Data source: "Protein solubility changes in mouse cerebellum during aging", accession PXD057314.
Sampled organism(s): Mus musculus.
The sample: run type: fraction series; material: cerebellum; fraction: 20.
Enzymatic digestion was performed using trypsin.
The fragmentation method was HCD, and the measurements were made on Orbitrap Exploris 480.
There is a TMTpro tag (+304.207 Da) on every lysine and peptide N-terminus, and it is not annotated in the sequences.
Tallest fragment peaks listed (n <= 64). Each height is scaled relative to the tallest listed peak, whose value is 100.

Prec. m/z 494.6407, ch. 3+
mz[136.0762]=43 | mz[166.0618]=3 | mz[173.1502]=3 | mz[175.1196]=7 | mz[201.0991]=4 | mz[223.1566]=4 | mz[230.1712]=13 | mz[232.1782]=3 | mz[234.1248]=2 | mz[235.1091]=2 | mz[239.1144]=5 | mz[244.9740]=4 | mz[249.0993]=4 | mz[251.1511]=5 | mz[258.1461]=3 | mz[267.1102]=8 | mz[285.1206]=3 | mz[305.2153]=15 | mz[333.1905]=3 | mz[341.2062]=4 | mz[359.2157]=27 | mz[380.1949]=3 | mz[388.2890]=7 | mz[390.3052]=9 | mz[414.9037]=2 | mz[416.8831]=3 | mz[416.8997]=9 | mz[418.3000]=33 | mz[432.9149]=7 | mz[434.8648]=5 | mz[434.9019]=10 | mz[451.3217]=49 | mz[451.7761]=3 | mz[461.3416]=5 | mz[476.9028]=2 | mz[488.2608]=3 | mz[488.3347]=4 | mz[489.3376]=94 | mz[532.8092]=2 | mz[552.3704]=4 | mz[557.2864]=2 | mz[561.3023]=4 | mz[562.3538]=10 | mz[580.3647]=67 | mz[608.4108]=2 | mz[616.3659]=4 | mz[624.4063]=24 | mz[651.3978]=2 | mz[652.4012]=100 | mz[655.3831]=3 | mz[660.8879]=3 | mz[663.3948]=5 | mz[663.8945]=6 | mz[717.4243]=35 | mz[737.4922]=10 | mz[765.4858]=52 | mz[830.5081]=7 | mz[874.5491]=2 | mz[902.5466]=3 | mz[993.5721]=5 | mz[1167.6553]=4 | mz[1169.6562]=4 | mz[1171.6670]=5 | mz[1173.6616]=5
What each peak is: 451.3217 (y1) | 580.3647 (y2) | 717.4243 (y3) | 359.2157 (y3(2+)) | 830.5081 (y4) | 993.5721 (y5) | 532.8092 (y6(2+)) | 418.3000 (b1) | 489.3376 (b2) | 652.4012 (b3) | 765.4858 (b4) | 902.5466 (b5) | 451.7761 (b5(2+)) | 562.3538 (y2-H2O) | 390.3052 (a1) | 461.3416 (a2) | 624.4063 (a3) | 737.4922 (a4) | 874.5491 (a5) | 223.1566 (internal LH-CO) | 235.1091 (internal AY) | 239.1144 (internal HE-CO) | 249.0993 (internal HE-H2O) | 251.1511 (internal LH) | 267.1102 (internal HE) | 380.1949 (internal LHE) | 136.0762 (Imm-Y) | 305.2153 (tag ion)
Leading candidate: LAYLHEK, probability 50% / LAYIHEK, probability 50%
The I/L forms fit the peaks equally well.